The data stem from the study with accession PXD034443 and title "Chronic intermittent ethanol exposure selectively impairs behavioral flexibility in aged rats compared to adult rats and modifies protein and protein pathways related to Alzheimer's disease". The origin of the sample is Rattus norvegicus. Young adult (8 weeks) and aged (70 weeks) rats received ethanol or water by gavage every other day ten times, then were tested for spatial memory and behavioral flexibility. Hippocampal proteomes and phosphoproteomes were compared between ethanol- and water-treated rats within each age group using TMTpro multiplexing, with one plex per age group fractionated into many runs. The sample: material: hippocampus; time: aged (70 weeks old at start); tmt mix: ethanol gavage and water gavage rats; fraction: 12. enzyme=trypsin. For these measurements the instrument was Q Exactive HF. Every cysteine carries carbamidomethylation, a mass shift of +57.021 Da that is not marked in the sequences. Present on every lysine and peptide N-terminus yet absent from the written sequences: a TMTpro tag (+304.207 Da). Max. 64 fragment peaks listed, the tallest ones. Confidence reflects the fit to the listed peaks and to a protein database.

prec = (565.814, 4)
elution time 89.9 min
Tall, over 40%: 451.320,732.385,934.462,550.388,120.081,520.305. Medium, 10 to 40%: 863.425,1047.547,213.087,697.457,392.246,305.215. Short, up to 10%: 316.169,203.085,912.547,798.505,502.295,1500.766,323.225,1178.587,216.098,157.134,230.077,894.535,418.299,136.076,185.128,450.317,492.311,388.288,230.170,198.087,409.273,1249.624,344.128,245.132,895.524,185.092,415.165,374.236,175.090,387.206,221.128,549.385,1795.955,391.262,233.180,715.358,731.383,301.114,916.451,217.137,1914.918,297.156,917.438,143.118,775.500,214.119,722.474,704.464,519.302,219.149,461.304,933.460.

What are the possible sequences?
SQPDMAIMAVNTFVK
Assignment confidence: very strong

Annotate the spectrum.
y1: 451.320
y2: 550.388
y3: 697.457
y4: 798.505
y5: 912.547
b1: 392.246
b2: 520.305
b4: 732.385
b5: 863.425
b6: 934.462
b7: 1047.547
b8: 1178.587
b9: 1249.624
y5-H2O: 894.535
y5-NH3: 895.524
b2-H2O: 502.295
b4-NH3: 715.358
b6-H2O: 916.451
b6-NH3: 917.438
a2: 492.311
internal-AI-CO: 157.134
internal-MA-CO: 175.090
internal-PD-CO: 185.092
internal-AI: 185.128
internal-NT-H2O: 198.087
internal-MA: 203.085
internal-PD: 213.087
internal-VN: 214.119
internal-NT: 216.098
internal-IM-CO: 217.137
internal-IM: 245.132
internal-MAI: 316.169
internal-PDM: 344.128
internal-AIMA: 387.206
internal-PDMA: 415.165
imm(F): 120.081
cleaved tag: 305.215

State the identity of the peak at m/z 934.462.
m/z 934.462: b6, the first 6 residues (SQPDMA), charge 1+.

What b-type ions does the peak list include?
b1, b2, b4, b5, b6, b7, b8 and b9.

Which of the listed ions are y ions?
y1, y2, y3, y4 and y5.